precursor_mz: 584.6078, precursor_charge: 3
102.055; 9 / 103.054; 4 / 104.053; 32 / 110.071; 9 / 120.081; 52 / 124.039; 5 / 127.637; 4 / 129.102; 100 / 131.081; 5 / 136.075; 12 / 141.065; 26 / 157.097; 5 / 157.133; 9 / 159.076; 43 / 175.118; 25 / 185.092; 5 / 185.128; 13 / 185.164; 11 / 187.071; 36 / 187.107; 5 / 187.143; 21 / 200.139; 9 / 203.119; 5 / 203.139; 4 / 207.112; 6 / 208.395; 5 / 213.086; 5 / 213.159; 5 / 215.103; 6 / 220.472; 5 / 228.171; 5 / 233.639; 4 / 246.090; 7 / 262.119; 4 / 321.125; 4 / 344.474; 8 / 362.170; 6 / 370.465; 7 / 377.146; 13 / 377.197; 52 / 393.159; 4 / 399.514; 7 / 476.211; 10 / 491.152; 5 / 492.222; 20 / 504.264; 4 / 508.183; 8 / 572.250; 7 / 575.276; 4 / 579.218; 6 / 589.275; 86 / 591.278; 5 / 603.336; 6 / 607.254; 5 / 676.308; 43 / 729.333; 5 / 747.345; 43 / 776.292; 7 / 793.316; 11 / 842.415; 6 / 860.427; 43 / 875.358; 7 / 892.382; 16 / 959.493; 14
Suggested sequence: GEMNFDVVIASPDAMR
Conf.: very high
Modifications: none
Elemental formula: C74H118N20O25S2
Theoretical neutral mass: 1750.8018 Da
Error: -0.2 ppm
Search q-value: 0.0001
Source protein: Large ribosomal subunit protein uL1 (rplA, P0A7L2)
Protein positions: 107-122
Residues the ladder does not order: G1-E2, M3-F5, D6-V7, A14-M15
Fragment ions:
- 102.055: immonium E
- 104.053: immonium M
- 120.081: immonium F
- 157.097: int(SP-CO)
- 157.133: int(IA-CO)
- 159.076: a(2)
- 175.118: y(1)
- 185.092: int(SP)
- 185.128: int(IA)
- 185.164: int(VI-CO)
- 187.071: b(2)
- 187.107: int(DV-CO)
- 213.086: int(PD)
- 213.159: int(VI)
- 215.103: int(DV)
- 246.090: int(MN)
- 262.119: int(NF)
- 362.170: int(FDV)
- 377.146: int(NFD)
- 377.197: y(3)
- 393.159: int(MNF)
- 476.211: int(NFDV)
- 492.222: y(4)
- 508.183: int(MNFD)
- 572.250: y(5)-NH3
- 579.218: b(5)
- 589.275: y(5)
- 676.308: y(6)
- 729.333: y(7)-H2O
- 747.345: y(7)
- 776.292: b(7)-NH3
- 793.316: b(7)
- 842.415: y(8)-H2O
- 860.427: y(8)
- 875.358: b(8)-NH3
- 892.382: b(8)
- 959.493: y(9)

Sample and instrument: The sample: material: cell-free expression reaction (PURE system); time: 16 h at 37 °C; extract: tryptic digest. Enzyme: trypsin. The peptides were measured on Q Exactive.